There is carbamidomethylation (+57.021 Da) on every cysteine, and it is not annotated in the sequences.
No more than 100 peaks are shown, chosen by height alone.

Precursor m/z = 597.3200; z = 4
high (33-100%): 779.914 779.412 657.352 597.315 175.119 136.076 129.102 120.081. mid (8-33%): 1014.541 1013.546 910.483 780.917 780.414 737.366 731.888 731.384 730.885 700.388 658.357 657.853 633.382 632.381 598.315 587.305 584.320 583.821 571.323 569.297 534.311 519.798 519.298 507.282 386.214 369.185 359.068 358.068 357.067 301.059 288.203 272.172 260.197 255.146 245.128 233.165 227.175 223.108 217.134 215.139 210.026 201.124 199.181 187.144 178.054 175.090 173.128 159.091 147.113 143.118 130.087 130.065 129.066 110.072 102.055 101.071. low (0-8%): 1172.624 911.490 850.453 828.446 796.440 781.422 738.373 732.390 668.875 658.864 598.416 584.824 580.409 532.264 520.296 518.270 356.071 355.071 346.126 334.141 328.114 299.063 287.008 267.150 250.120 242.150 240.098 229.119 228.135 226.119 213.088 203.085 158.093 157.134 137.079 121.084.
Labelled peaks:
imm Q 101.07
imm E 102.06
imm F 120.08
imm F iso1 121.08
y1-NH3 158.09
y1 175.12
y2-NH3 255.15
y2 272.17
int. DET-H2O 328.11
int. FEG 334.14
int. DET 346.13
y3-NH3 369.19
y3 386.21
y9^2 519.30
y9^2 iso1 519.80
y9^2 iso2 520.30
b5-H2O 569.30
y10^2 583.82
y10^2 iso1 584.32
y10^2 iso2 584.82
b5 587.31
b6 700.39
y12^2 730.89
y12^2 iso1 731.38
y12^2 iso2 731.89
y12^2 iso3 732.39
y6-NH3 737.37
y6-NH3 iso1 738.37
y13^2 779.41
y13^2 iso1 779.91
y13^2 iso2 780.41
y13^2 iso3 780.92
b7 828.45
y7-NH3 850.45
Match: LKDETLQPFFEGLLPRDNPR at M+1
Chance of being right: 90%
Modifications: none; Calculated monoisotopic mass: 2384.2488 Da; Intensity explained: 39%; Order not fixed by the main ion series: L1-T5, G12-D17

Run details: Origin (species): Homo sapiens. The study maps proteome changes in primary human peripheral blood mononuclear cells after inflammatory stimulation and after treatment of activated cells with the glucocorticoid dexamethasone. This dataset holds the nuclear protein fraction of stimulated, dexamethasone-treated cells from three donors, each split into four fractions and measured twice. Sample conditions: material: peripheral blood mononuclear cells; treatment: inflammatory stimulation plus dexamethasone; extract: nuclear proteins; method: Q Exactive LC-MS/MS. The peptides result from digestion with trypsin. Fragmentation: HCD.